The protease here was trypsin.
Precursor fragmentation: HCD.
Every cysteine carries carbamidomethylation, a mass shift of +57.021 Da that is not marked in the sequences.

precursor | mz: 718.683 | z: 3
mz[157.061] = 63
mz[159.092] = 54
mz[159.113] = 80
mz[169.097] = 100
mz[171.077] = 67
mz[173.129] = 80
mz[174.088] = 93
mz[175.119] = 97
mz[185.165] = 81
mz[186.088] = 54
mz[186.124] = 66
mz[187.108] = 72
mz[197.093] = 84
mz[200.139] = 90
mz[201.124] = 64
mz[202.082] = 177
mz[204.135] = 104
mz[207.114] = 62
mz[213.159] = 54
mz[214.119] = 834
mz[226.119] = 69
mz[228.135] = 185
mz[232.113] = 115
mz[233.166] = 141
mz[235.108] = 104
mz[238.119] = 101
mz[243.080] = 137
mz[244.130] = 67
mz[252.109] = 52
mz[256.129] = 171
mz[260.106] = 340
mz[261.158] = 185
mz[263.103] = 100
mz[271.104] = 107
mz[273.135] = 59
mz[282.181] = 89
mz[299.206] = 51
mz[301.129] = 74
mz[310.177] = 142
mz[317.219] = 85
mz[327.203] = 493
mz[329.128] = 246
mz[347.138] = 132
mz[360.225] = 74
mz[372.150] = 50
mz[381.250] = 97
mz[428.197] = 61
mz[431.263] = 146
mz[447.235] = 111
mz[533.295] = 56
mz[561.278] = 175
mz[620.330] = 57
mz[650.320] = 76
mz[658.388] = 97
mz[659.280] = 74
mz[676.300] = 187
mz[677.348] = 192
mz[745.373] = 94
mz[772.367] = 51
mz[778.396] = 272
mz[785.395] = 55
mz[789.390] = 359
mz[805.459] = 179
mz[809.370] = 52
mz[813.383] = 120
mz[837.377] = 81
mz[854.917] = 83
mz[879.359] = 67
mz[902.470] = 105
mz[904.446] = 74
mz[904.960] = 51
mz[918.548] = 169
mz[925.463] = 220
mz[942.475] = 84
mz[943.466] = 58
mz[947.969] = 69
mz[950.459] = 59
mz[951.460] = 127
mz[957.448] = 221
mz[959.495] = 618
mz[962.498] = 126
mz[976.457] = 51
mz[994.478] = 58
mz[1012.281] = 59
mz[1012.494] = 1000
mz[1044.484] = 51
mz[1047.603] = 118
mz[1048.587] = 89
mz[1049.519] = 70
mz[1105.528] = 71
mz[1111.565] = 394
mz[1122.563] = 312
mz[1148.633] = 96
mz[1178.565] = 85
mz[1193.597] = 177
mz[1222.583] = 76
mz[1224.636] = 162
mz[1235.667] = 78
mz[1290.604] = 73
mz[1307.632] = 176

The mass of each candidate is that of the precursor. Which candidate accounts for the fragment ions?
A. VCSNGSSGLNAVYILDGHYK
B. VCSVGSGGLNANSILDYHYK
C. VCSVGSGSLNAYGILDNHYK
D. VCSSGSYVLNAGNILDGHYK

VCSVGSGSLNAYGILDNHYK, labeled C.

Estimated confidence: high, 99%
What each peak is: 959.495 y8; 789.390 y6; 260.106 b2; 1122.563 y9; 329.128 b3-H2O; 676.300 y5; 1193.597 y10; 202.082 internal GSG; 1307.632 y11; 561.278 y4; 310.177 y2; 347.138 b3; 232.113 a2; 447.235 y3; 902.470 y7; 745.373 y13-H2O++; 942.475 y8-NH3; 854.917 y16++; 904.446 y17++; 659.280 y5-NH3; 1290.604 y11-NH3; 1105.528 y9-NH3; 947.969 y18++; 226.119 internal SVG-H2O; 244.130 internal SVG; 428.197 b4-H2O; 772.367 y6-NH3